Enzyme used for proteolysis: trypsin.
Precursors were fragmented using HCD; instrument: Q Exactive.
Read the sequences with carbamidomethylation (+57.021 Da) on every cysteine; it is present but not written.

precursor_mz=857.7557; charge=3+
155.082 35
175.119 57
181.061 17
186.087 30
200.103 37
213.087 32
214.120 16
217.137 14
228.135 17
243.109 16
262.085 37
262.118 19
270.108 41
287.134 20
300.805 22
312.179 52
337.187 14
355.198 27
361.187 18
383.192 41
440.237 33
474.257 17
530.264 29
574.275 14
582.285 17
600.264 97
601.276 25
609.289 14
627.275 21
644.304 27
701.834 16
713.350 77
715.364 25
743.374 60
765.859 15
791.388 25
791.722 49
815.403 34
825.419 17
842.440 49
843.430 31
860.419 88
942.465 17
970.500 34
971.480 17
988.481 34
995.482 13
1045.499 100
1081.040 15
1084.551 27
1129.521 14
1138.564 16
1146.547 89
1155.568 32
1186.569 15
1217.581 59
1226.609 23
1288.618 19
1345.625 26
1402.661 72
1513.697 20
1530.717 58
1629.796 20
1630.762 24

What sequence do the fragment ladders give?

Precursor: m/z 857.7557; charge: 3+; neutral mass: 2570.245 Da.

We read the y series from the C-terminus, starting from water plus a proton (19.018):
y1 175.119: +156.101 = R
y2 312.179: +137.060 = H
y3 440.237: +128.058 = Q
y4 600.264: +160.027 = C(+57.02)
y5 713.350: +113.086 = L/I
y6 860.419: +147.069 = F
y7 988.481: +128.062 = Q
y8 1045.499: +57.018 = G
y9 1146.547: +101.048 = T
y10 1217.581: +71.034 = A
y11 1288.618: +71.037 = A
y12 1345.625: +57.007 = G
y13 1402.661: +57.036 = G
y14 1530.717: +128.056 = Q
y15 1629.796: +99.079 = V
Taking the last y ion from MH+ leaves 941.46 = unidentified residues

Start at 1.007 (a proton) and follow the b series from the N-terminus:
b ion 200.103: +199.096 = perhaps A + Q (order unknown)
b ion 582.285: +382.182 = unidentified residues
b ion 942.465: +360.180 = unidentified residues
b ion 1226.609: +284.144 = perhaps F + H, or Q + R (order unknown)

That gives (199.096 Da)(382.182 Da)(360.180 Da)VQGGAATGQFLCQHR; these steps do not settle the rest. Mass does not tell L from I, so L stands for either.

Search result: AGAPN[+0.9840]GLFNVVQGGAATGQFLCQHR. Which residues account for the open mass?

- AGA: calculated 199.096, observed 199.096
- PN[+0.9840]GL: calculated 382.185, observed 382.182
- FNV: calculated 360.180, observed 360.180
Total: 2570.245 Da calculated, 2570.245 Da from the precursor.

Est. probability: 85%
Fragment annotation: 1045.499 y8; 600.264 y4; 1146.547 y9; 860.419 y6; 713.350 y5; 1402.661 y13; 1217.581 y10; 1530.717 y14; 175.119 y1; 312.179 y2; 791.722 y22+++ isotope; 383.192 int(PN[+0.9840]GL); 270.108 int(PN[+0.9840]G); 200.103 b3; 988.481 y7; 815.403 y15++; 440.237 y3; 213.087 int(PN[+0.9840]); 186.087 int(QG); 530.264 int(PN[+0.9840]GLF); 644.304 int(PN[+0.9840]GLFN); 1345.625 y12; 791.388 y22+++; 1226.609 b13; 1629.796 y15; 287.134 int(TGQ); 1513.697 y14-NH3; 1288.618 y11; 262.118 int(FN); 361.187 int(FNV); 228.135 int(VQ); 942.465 b10; 582.285 b7; 243.109 int(QGG); 214.120 int(NV); 701.834 y13++; 765.859 y14++; 1186.569 y22++; 1129.521 y9-NH3; 609.289 y10++; 995.482 y18++